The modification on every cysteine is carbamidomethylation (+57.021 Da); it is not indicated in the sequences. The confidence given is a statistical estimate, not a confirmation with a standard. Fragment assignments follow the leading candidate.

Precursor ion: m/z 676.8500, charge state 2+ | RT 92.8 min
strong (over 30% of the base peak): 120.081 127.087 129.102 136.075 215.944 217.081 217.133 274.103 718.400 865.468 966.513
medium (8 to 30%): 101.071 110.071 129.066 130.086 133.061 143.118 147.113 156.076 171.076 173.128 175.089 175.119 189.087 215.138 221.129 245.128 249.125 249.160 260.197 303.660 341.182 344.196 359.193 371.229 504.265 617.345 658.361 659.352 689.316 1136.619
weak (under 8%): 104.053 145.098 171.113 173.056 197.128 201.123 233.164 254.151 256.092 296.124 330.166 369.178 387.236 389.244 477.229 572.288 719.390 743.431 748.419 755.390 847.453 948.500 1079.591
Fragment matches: 147.113 (y1 +K); 260.197 (y2 +L); 504.265 (y4 +DE); 617.345 (y5 +L); 718.400 (y6 +T); 865.468 (y7 +F); 966.513 (y8 +T); 1079.591 (y9 +L); 1136.619 (y10 +G); 217.081 (b2 +TD); 274.103 (b3 +G); 129.102 (y1-H2O); 130.086 (y1-NH3); 371.229 (y3-H2O); 847.453 (y7-H2O); 948.500 (y8-H2O); 256.092 (b3-H2O); 369.178 (b4-H2O); 189.087 (a2); 143.118 (int(GL-CO)); 171.113 (int(GL)); 173.056 (int(DG)); 197.128 (int(LT-H2O)); 215.138 (int(LT)); 221.129 (int(TF-CO)); 249.125 (int(TF)); 330.166 (int(TLD)); 120.081 (imm(F))
Peptide: TDGLTFTLDELK
Confidence in the match: 0.99
Also possible: none found
Elemental formula: C60H97N13O22 | Explained intensity: 54% | Bonds covered: 9 of 11 | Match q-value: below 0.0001 | Organism: Streptococcus mutans | Measured neutral mass: 1351.685 Da

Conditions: Biological source: Streptococcus mutans serotype C. Recorded for this sample: material: cytoplasmic membrane; medium: Terleckyj defined medium; genotype: wild type. enzyme=trypsin. Measurements were performed with Q Exactive HF as the instrument.